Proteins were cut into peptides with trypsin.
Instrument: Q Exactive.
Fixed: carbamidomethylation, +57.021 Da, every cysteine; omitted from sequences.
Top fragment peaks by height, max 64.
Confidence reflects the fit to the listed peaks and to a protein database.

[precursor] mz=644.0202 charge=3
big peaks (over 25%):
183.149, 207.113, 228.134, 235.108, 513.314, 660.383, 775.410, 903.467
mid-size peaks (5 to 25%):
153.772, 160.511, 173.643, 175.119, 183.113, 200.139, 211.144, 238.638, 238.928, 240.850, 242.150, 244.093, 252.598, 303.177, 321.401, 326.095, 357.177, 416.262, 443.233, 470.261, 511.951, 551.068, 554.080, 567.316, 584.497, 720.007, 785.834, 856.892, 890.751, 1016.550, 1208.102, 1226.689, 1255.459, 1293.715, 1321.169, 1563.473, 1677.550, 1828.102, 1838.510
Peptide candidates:
  SFINLEPILQDFPLQR, very high, 99%
Molecular formula: C90H140N22O25 | Calculated monoisotopic mass: 1929.0360 Da | Share of listed intensity explained: 79% | Measured neutral mass: 1929.039 Da
Peak labels: y(1) at 175.12, int. PI-28 at 183.15, int. IN-28 at 200.14, a(2) at 207.11, int. PI at 211.14, int. IN at 228.13, b(2) at 235.11, int. LQ at 242.15, int. QD at 244.09, y(2) at 303.18, int. NLE at 357.18, y(3) at 416.26, y(7)-18^2 at 443.23, int. INLE at 470.26, y(4) at 513.31, int. PILQD at 567.32, y(5) at 660.38, y(6) at 775.41, y(7) at 903.47, y(8) at 1016.55, y(10) at 1226.69